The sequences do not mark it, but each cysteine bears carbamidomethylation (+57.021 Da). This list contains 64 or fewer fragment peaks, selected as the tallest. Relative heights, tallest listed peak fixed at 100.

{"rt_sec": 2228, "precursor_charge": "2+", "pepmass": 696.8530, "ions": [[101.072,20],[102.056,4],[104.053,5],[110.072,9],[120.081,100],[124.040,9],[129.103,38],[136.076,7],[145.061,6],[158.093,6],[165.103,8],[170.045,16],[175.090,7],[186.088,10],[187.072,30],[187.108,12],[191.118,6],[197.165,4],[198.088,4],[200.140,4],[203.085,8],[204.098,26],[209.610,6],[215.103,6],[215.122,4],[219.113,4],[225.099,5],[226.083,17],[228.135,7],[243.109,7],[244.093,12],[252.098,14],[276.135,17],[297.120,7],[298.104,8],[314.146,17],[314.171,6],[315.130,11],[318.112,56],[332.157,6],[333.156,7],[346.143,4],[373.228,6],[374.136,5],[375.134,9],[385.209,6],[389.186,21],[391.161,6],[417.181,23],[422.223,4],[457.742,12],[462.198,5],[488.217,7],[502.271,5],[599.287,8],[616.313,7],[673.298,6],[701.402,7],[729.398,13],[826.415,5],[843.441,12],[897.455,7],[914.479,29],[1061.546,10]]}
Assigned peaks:
101.072 Imm-Q
102.056 Imm-E
104.053 Imm-M
120.081 Imm-F
186.088 y2-18
187.072 y2-17
204.098 y2
314.146 y3-18
315.130 y3-17
332.157 y3
333.156 NAF internal
373.228 b3
375.134 MEN internal
422.223 b7^2
457.742 b8^2
462.198 y4-17
488.217 IMEN internal
502.271 b4
599.287 b5-17
616.313 b5
701.402 a6
729.398 b6
826.415 b7-17
843.441 b7
897.455 b8-17
914.479 b8
1061.546 b9
Likeliest peptide: KIMENINAFQNA
Conf.: almost certain, 99%
Next best: -
Formula: C60H97N17O19S
Share of listed intensity explained: 49%
Cleavages seen: 8 of 11
Observed mass: 1391.691 Da
Termini: one end was not made by the enzyme

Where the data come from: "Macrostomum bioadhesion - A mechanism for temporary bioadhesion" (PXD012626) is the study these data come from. The sample originates from Macrostomum lignano. Experimental condition: strain: DV1; material: tail tissue; extract: deglycosylated. Digestion was done with Lys-N. Instrument: Q Exactive, HCD.